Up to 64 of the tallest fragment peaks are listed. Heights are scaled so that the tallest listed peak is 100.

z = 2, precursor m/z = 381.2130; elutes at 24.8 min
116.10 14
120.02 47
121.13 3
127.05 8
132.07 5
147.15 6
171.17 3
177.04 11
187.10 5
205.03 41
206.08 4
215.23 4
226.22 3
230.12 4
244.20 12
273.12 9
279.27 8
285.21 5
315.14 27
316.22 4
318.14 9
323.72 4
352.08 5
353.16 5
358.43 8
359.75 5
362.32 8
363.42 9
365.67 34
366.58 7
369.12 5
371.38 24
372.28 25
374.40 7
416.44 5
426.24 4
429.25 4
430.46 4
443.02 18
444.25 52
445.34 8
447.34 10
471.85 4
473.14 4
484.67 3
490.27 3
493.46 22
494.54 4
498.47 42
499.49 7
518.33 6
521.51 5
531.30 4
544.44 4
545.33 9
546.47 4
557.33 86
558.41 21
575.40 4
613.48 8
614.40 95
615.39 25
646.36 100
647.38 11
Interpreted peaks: 147.15 [y1] | 244.20 [y2] | 315.14 [y3] | 444.25 [y4] | 557.33 [y5] | 614.40 [y6] | 205.03 [b2] | 318.14 [b3] | 447.34 [b4] | 518.33 [b5] | 226.22 [y2-H2O] | 426.24 [y4-H2O] | 187.10 [b2-H2O] | 429.25 [b4-H2O] | 177.04 [a2] | 490.27 [a5] | 372.28 [precursor-H2O^2] | 445.34 [y4 13C] | 558.41 [y5 13C]
Plausible peptides: {"FGLEAPK": "99%"}
Mass error: -0.6 ppm | Cleavages seen: 6 of 6 | Protein's organism: Bacillus subtilis | Observed mass: 760.411 Da

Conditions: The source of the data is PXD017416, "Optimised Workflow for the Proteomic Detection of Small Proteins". Sample species: Bacillus subtilis subsp. subtilis str. 168. Experimental condition: strain: 168 trp+; material: cells (intracellular proteins); extract: Lys-C digest; method: LTQ Orbitrap Elite, CID. MS/MS fragmentation: CID. Fragment tolerance: 0.5 m/z.